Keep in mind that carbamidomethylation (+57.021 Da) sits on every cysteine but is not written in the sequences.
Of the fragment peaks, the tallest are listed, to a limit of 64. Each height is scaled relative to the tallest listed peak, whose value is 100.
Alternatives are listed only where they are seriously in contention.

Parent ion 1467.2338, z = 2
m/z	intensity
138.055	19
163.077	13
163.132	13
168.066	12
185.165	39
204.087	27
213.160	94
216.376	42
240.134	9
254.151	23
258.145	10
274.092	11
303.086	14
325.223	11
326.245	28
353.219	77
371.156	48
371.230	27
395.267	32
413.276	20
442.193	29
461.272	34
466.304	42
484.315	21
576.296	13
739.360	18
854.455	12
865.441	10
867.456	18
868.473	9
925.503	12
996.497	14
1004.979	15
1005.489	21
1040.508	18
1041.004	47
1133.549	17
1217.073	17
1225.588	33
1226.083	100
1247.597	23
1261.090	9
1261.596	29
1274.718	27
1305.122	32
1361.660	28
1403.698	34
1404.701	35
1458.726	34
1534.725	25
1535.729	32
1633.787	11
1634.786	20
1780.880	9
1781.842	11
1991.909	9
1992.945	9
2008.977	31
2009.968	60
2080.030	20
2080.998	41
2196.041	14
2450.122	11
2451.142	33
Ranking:
1. VIISAPSADAPMFVMGVNHEKYDNSLK, 0.99
Modifications: none | Elemental formula: C130H205N33O40S2 | Calculated mass: 2932.4463 Da | Error: +2.3 ppm | Bond coverage: 17 of 26 | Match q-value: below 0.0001 | Protein match: Glyceraldehyde-3-phosphate dehydrogenase (GAPDH, P04406) | Location: 119-145 | Taxon: Homo sapiens | Residues whose order the peaks leave open: V1-I2, P6-D9, P11-M12, G16-V17, N24-K27
Explained peaks:
ion	m/z
a2+	185.165
b2+	213.160
EK-H2O internal	240.134
EK internal	258.145
b3+	326.245
PSAD internal	371.156
b4-H2O+	395.267
b4+	413.276
PSADA internal	442.193
y4+	461.272
b5-H2O+	466.304
b5+	484.315
y5+	576.296
y6+	739.360
b9+	854.455
y7+	867.456
b10+	925.503
y8+	996.497
y17++	1004.979
y17++ isotope	1005.489
y18++	1040.508
y9+	1133.549
y22-NH3++	1217.073
y22++	1225.588
y10+	1247.597
y23++	1261.090
y12+	1403.698
y12+ isotope	1404.701
precursor-NH3++	1458.726
y13+	1534.725
y13+ isotope	1535.729
y14+	1633.787
y14+ isotope	1634.786
y15+	1780.880
y17-NH3+	1991.909
y17+	2008.977
y17+ isotope	2009.968
y18+	2080.030
y22+	2450.122

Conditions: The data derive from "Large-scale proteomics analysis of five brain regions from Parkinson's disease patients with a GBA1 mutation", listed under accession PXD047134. The sample is from Homo sapiens. Tissue lysed in 5% SDS, S-Trap digestion with trypsin, nanoUPLC C18 (T3 HSS) 150 min gradient, Q Exactive HFX, data-dependent acquisition Top20. The sample: material: brain tissue; clinical group: idiopathic Parkinson's disease. The enzyme used for digestion was trypsin. Fragmented using HCD.